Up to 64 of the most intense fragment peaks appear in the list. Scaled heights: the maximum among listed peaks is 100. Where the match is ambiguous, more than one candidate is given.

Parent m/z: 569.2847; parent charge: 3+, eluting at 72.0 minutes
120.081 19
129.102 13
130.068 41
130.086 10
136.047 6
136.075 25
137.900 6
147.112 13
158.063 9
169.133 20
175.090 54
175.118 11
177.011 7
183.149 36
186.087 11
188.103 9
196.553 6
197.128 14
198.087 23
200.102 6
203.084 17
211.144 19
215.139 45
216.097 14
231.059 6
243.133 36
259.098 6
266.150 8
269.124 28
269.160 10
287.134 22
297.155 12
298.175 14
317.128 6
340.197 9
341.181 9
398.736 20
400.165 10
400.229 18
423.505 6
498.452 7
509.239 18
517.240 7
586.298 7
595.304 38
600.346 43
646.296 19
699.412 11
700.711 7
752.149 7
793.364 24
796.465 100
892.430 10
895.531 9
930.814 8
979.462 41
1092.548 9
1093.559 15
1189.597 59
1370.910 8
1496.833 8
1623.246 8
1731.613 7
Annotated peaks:
- 147.112: y1 +K
- 509.239: y4 +C[Carbamidomethyl]TT
- 646.296: y5 +H
- 793.364: y6 +F
- 892.430: y7 +V
- 979.462: y8 +S
- 1092.548: y9 +L
- 1189.597: y10 +P
- 595.304: y10++
- 203.084: b2 +MA
- 317.128: b3 +N
- 517.240: b5 +TV
- 129.102: y1-H2O
- 130.086: y1-NH3
- 586.298: y10-H2O++
- 400.165: b4-H2O
- 175.090: a2
- 269.124: int. ANT-H2O
- 287.134: int. ANT
- 298.175: int. TVP
- 120.081: Imm-F
Proposed peptide: MANTVPLSVFHC[Carbamidomethyl]TTK
ID confidence: confident
Elemental formula: C74H120N20O22S2 | Error: -0.3 ppm | Bonds covered: 10 of 14 | Protein's organism: Sparus aurata

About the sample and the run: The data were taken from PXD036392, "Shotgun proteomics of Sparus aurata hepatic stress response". Biological source: Sparus aurata. Sample conditions: material: liver; trial: overcrowding; time: 54 days. Proteins were cut into peptides with trypsin. Tandem mass spectra were obtained on Q Exactive.